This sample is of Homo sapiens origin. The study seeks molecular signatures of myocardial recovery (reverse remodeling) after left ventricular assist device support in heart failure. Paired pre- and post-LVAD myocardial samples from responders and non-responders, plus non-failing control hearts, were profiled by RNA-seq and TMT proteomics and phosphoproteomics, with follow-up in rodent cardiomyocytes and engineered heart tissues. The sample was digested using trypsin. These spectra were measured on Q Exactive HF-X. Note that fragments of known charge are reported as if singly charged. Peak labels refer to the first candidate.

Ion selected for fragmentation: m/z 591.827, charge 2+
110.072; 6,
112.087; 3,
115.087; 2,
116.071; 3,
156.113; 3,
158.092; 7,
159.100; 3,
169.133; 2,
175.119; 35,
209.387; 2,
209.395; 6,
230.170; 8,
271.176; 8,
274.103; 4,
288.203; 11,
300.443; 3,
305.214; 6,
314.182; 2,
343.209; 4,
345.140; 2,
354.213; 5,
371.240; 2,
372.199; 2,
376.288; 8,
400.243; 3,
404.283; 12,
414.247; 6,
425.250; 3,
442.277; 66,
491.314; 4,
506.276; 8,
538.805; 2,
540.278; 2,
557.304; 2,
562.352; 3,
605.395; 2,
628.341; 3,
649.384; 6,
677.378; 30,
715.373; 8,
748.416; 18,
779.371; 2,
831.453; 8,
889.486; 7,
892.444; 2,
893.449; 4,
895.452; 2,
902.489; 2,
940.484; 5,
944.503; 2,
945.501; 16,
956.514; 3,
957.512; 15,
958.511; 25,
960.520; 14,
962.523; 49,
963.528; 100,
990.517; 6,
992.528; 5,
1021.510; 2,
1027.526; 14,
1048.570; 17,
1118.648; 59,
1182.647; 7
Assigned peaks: 175.119 [y1]; 288.203 [y2]; 506.276 [y4]; 779.371 [y7]; 404.283 [b1]; 491.314 [b2]; 562.352 [b3]; 677.378 [b4]; 748.416 [b5]; 895.452 [b6]; 158.092 [y1-NH3]; 271.176 [y2-NH3]; 371.240 [y3-CH4SO]; 442.277 [y4-CH4SO]; 557.304 [y5-CH4SO]; 628.341 [y6-CH4SO]; 715.373 [y7-CH4SO]; 831.453 [b6-CH4SO]; 990.517 [b7-H2O]; 376.288 [a1]; 649.384 [a4]; 1182.647 [parent]; 274.103 [SAD internal]; 345.140 [SADA internal]; 112.087 [R-NH3 immonium]; 305.214 [whole tag]
Proposed peptide: [TMTpro]-VSADAM[Oxidation]LR
Estimated probability: 0.99
Modifications: a TMTpro tag on the N-terminus and oxidation on M6
Chemical formula: C43[13C]7H88N12[15N]2O16S
Observed mass: 1181.639 Da